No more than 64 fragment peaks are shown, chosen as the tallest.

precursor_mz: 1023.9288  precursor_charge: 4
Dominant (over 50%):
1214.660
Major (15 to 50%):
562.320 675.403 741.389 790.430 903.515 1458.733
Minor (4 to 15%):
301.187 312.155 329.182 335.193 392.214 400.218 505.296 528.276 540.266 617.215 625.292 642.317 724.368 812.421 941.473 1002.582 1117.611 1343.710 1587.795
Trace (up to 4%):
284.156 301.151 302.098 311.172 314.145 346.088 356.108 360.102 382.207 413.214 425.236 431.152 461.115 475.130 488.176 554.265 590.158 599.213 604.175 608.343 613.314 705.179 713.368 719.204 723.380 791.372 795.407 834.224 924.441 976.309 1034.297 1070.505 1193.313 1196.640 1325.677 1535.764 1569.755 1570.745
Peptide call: SAAVAQNVAEEEDDDDDEDDEGWEDEPDVLDLGLGSTK (prob. 99%)
Elemental formula: C167H250N42O78; Monoisotopic mass: 4091.6887 Da; Explained intensity: 88%; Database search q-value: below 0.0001; From protein: Importin N-terminal domain-containing protein (SMACR_04697, A0A8S8ZN91); Order not fixed by the main ion series: S1-V4, E12-E24, S36-K38
Ion assignments: 301.19 = a4, 302.10 = int(DEG), 311.17 = b4-H2O, 312.16 = int(PDV), 314.15 = int(AQN), 329.18 = b4, 335.19 = y3, 346.09 = int(DDD), 360.10 = int(EDD), 382.21 = b5-H2O, 392.21 = y4, 400.22 = b5, 413.21 = int(VAQN), 425.24 = int(PDVL), 461.12 = int(DDDD), 475.13 = int(EDDD), 488.18 = int(DEGW), 505.30 = y5, 528.28 = b6, 540.27 = int(PDVLD), 562.32 = y6, 625.29 = b7-NH3, 642.32 = b7, 675.40 = y7, 723.38 = b8-H2O, 724.37 = b8-NH3, 741.39 = b8, 790.43 = y8, 795.41 = b9-NH3, 812.42 = b9, 903.52 = y9, 924.44 = b10-NH3, 941.47 = b10, 1002.58 = y10, 1070.51 = b11, 1117.61 = y11, 1196.64 = y12-H2O, 1214.66 = y12, 1343.71 = y13, 1458.73 = y14, 1569.76 = y15-H2O, 1570.75 = y15-NH3

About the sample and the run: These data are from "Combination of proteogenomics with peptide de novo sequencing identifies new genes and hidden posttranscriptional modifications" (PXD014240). The sample derives from Sordaria macrospora. Protein cleavage by trypsin.